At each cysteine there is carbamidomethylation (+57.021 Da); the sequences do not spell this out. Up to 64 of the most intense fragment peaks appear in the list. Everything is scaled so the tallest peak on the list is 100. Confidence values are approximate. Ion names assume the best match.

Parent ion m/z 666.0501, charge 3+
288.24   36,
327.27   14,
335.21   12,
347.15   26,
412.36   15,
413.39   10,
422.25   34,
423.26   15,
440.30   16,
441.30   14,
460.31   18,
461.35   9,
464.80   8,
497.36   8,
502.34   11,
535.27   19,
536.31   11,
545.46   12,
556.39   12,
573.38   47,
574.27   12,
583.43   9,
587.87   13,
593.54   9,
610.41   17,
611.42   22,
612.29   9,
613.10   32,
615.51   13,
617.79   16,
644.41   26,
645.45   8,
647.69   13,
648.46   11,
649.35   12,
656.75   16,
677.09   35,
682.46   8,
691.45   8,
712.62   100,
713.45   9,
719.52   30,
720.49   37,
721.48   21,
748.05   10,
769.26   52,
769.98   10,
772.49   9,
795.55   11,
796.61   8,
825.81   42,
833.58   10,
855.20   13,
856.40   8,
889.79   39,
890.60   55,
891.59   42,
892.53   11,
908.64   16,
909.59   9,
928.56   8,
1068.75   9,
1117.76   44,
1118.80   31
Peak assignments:
y2	288.24
y4	502.34
y5	615.51
y9	1068.75
y10(2+)	613.10
y11(2+)	677.09
y12(2+)	712.62
y13(2+)	769.26
y14(2+)	825.81
y15(2+)	889.79
b3	347.15
b4	460.31
b5	573.38
b6	644.41
b7	772.49
b8	928.56
b8(2+)	464.80
b12(2+)	691.45
b13(2+)	748.05
b15(2+)	855.20
b5-17	556.39
b12-18(2+)	682.46
b5 isotope	574.27
b6 isotope	645.45
Matches:
1. FAQLLAQRPDLQIVDIR - 99%
Mods: none | Molecular formula: C90H150N26O25 | Cleavages seen: 10 of 16 | Taxon: Cutibacterium granulosum | Order not fixed by the main ion series: F1-A2, P9-Q12, V14-D15, I16-R17

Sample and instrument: Sample species: Cutibacterium granulosum DSM 20700. enzyme=trypsin. The peptide ions were fragmented by CID; the mass spectrometer was Orbitrap Fusion Lumos. The fragment scans are low resolution (about ±0.5 m/z).